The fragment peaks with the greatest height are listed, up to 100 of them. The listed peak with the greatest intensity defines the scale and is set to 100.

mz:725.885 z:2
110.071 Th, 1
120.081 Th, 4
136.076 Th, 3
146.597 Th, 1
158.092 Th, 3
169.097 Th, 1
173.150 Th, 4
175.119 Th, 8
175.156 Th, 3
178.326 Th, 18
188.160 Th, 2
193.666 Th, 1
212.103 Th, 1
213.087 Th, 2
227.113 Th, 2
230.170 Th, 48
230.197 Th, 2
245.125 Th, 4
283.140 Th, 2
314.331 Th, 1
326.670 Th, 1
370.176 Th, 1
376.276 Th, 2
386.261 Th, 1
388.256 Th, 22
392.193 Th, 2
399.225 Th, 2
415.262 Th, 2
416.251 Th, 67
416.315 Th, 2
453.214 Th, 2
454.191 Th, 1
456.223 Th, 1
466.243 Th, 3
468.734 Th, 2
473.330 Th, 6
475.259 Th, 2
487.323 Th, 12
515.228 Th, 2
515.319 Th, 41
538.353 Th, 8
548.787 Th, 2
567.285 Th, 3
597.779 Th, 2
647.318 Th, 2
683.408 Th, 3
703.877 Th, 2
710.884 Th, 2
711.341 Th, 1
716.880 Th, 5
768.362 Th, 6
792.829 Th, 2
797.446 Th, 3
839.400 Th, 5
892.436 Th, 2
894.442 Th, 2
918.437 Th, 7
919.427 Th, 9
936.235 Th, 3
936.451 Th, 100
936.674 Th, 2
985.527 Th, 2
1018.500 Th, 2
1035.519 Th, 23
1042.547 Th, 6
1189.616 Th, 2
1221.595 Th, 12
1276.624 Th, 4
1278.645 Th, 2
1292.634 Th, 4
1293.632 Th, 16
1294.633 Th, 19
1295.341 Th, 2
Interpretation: (tmt)-WVPAGGSTGFSR (prob. 99%)
Chemical formula: C63[13C]4H100N17[15N]O18
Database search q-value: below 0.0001
Taxon: Homo sapiens
Measured neutral mass: 1449.755 Da
Residues the ladder does not order: none
Peak identities: y(1) (175.12), y(4) (466.24), y(5) (567.29), y(7) (711.34), y(8) (768.36), y(9) (839.40), y(10) (936.45), y(10)^2 (468.73), y(11) (1035.52), b(1) (416.25), b(2) (515.32), b(4) (683.41), b(6) (797.45), b(8) (985.53), b(9) (1042.55), b(10) (1189.62), y(1)-17 (158.09), y(2)-17 (245.13), y(3)-17 (392.19), y(10)-18 (918.44), y(10)-17 (919.43), y(11)-17 (1018.50), a(1) (388.26), a(2) (487.32), precursor-18^2 (716.88), int(PA) (169.10), int(PAGG) (283.14), imm. F (120.08), whole tag (230.17)

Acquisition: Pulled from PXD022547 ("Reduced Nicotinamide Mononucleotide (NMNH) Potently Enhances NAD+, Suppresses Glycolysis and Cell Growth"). The sample derives from Homo sapiens. enzyme=trypsin. Mass spectrometer Orbitrap Fusion Lumos, fragmentation HCD.